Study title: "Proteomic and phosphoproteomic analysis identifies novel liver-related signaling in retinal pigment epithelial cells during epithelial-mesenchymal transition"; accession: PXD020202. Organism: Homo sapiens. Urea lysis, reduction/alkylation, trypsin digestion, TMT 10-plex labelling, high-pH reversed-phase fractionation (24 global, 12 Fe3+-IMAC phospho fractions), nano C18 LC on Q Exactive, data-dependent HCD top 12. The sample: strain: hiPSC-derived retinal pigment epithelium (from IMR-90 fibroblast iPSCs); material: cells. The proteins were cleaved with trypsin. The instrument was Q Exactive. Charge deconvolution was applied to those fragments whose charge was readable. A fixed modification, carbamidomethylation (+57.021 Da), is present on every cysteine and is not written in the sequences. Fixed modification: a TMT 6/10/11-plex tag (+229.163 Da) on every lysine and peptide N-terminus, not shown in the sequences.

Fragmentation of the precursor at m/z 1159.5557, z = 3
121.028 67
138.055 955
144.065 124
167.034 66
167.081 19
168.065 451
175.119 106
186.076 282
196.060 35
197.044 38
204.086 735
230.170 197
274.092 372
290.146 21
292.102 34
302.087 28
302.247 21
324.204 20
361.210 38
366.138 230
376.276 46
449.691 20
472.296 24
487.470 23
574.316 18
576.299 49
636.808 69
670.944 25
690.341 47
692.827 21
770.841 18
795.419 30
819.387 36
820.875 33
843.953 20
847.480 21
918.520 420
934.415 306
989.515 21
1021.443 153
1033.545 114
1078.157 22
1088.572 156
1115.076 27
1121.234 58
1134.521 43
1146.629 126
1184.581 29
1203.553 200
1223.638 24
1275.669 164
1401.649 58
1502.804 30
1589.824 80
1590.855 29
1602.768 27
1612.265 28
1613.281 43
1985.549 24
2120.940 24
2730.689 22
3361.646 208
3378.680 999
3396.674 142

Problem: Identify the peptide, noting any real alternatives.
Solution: MTNNEDSLS(ph)PTSSTLSNLELDAAEKDR, 98%

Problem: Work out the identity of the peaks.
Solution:
y(1): 175.119
whole tag: 230.170
y(2): 290.146
y(3)^2: 324.204
b(1): 361.210
b(3): 576.299
b(4): 690.341
y(12)^2: 795.419
b(5): 819.387
y(5): 847.480
y(6): 918.520
b(6): 934.415
y(16)^2: 989.515
b(7): 1021.443
y(7): 1033.545
y(18)^2: 1088.572
b(8): 1134.521
y(8): 1146.629
b(9)-H3PO4: 1203.553
y(9): 1275.669
b(11)-H3PO4: 1401.649
y(11): 1502.804
y(12): 1589.824
b(26)-H3PO4^2: 1602.768